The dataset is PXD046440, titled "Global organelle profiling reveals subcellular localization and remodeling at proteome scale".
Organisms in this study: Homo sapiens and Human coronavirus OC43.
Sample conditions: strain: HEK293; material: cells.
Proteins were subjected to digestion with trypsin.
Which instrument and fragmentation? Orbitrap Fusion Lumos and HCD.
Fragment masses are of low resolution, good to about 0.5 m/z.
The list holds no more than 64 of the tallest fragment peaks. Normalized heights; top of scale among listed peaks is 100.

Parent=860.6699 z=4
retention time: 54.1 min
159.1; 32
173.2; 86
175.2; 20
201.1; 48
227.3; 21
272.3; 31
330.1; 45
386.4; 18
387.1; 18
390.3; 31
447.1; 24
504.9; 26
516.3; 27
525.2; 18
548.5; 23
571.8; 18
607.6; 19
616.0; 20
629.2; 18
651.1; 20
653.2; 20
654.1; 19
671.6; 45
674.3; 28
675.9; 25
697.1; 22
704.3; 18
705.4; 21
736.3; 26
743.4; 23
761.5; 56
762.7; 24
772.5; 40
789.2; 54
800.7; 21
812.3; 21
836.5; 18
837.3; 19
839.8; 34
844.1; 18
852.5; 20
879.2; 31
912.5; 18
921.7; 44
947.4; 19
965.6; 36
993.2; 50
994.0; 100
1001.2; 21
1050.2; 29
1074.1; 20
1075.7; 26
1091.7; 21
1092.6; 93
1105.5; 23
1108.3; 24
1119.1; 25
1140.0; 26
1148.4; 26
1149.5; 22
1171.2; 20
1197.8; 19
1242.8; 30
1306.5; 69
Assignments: 447.1 is y4-NH3+ or a4+ | 607.6 is b12++ | 671.6 is b13++ | 674.3 is y6+ | 736.3 is y13++ | 743.4 is y7-H2O+ or y21+++ | 761.5 is y7+ | 789.2 is b8+ | 836.5 is y15++ | 921.7 is y17++ | 994.0 is y19++ | 1050.2 is y20++ | 1108.3 is y10+ | 1171.2 is y22++
Peptide call: SSHYGGSLPNVNQIGSGLAEFQ(deam)SPLHSPLDSSR [likely]
Measured neutral mass: 3438.650 Da